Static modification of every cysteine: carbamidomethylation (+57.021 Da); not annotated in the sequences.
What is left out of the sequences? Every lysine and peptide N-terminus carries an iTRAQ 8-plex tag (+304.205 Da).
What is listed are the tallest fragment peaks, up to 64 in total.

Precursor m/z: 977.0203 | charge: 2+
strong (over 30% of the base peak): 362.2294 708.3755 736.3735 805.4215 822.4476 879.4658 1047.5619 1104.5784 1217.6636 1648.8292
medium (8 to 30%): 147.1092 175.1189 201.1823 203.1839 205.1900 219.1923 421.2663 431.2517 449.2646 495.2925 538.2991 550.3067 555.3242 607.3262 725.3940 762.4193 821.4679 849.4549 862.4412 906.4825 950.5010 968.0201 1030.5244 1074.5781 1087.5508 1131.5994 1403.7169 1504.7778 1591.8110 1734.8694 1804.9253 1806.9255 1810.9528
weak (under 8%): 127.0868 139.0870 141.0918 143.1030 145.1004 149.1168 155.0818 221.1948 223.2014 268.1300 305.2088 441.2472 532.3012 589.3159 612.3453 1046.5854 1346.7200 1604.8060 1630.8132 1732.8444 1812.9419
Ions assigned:
1104.5784,y(12)
736.3735,b(5)
822.4476,y(8)
1047.5619,y(11)
362.2294,b(1)
708.3755,y(7)-17
1217.6636,y(13)
879.4658,y(9)
805.4215,y(8)-17
1403.7169,y(15)
175.1189,y(1)
906.4825,b(7)
449.2646,b(2)
555.3242,y(5)
538.2991,y(5)-17
725.3940,y(7)
849.4549,b(6)
1131.5994,b(10)
1591.8110,y(17)
1504.7778,y(16)
1087.5508,y(12)-17
421.2663,a(2)
862.4412,y(9)-17
607.3262,b(4)
431.2517,b(2)-18
550.3067,b(3)
821.4679,a(6)
968.0201,parent-18^2
1074.5781,b(9)
1030.5244,y(11)-17
950.5010,y(10)
155.0818,int. GP
268.1300,int. GPP(+15.99)
1346.7200,y(14)
612.3453,y(6)
532.3012,b(3)-18
127.0868,int. GP-28
589.3159,b(4)-18
441.2472,y(4)-17
Peptide call: GSTGEIGPAGPP(+15.99)GPP(+15.99)GLR
Probability: 75%

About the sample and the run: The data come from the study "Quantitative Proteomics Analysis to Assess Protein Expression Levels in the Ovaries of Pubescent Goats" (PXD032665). In terms of species, the sample is from Capra hircus. Sample conditions: strain: Anhui white goat; material: ovary; itraq mix: prepubertal and pubertal ovaries. The protease used was trypsin. Spectra were acquired on Q Exactive HF.